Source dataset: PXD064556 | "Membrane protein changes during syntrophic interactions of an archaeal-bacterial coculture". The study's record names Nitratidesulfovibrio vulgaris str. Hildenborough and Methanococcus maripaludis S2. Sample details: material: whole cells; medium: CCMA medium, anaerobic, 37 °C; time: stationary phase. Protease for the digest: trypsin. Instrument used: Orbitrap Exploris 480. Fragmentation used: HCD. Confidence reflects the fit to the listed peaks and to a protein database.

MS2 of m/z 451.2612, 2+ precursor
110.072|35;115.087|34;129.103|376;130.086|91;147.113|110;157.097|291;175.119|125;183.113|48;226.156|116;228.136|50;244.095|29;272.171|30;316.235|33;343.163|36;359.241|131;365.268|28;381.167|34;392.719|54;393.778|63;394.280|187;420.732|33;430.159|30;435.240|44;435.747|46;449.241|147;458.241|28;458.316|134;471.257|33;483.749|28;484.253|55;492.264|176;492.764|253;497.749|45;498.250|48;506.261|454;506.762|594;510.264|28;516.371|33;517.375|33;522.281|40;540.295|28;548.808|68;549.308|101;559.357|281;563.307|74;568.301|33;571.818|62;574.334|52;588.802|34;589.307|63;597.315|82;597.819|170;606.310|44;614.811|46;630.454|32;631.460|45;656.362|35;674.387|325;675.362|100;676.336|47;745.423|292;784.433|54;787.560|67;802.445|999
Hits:
- VGADTVLAR: 0.99
PTMs: none; Molecular formula: C38H68N12O13; Precursor mass error: +5.5 ppm; Organism: Nitratidesulfovibrio vulgaris; Measured neutral mass: 900.508 Da
Matched peaks: {"y8": 802.445, "a2": 129.103, "y6": 674.387, "y7": 745.423, "b2": 157.097, "y5": 559.357, "y4": 458.316, "y3": 359.241, "y1": 175.119, "y8-H2O": 784.433, "y8-H2O^2+": 392.719, "b3": 228.136, "b4": 343.163, "b7": 656.362, "int(GAD)": 244.095}